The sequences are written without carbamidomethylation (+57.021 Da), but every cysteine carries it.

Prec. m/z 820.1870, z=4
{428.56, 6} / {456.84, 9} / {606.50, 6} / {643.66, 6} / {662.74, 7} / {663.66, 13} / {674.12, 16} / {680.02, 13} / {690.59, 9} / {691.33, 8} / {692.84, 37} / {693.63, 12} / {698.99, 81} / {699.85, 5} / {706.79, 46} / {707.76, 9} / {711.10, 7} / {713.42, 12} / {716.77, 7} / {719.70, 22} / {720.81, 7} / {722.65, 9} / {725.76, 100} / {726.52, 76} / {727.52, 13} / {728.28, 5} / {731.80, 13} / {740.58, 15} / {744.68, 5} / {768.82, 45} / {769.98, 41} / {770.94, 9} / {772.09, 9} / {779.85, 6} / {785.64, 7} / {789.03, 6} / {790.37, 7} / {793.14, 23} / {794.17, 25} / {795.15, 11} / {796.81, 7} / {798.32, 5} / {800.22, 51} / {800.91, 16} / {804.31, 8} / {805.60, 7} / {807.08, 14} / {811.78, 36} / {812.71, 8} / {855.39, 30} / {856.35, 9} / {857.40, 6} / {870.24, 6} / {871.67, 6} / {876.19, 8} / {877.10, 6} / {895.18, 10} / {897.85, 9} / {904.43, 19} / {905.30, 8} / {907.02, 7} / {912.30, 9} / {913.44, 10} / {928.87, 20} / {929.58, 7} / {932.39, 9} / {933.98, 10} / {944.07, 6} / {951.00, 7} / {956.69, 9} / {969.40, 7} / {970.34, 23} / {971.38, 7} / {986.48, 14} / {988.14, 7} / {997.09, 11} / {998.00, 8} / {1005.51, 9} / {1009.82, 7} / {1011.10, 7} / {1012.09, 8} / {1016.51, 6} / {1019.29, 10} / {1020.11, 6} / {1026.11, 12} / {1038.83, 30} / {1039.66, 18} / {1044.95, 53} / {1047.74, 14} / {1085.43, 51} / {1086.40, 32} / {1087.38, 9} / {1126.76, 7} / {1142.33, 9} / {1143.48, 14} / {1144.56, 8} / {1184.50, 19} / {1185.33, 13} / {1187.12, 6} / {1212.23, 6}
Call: no confident match

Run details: The protease here was trypsin. Fragmentation = CID. The fragment scans are low resolution (about ±0.5 m/z).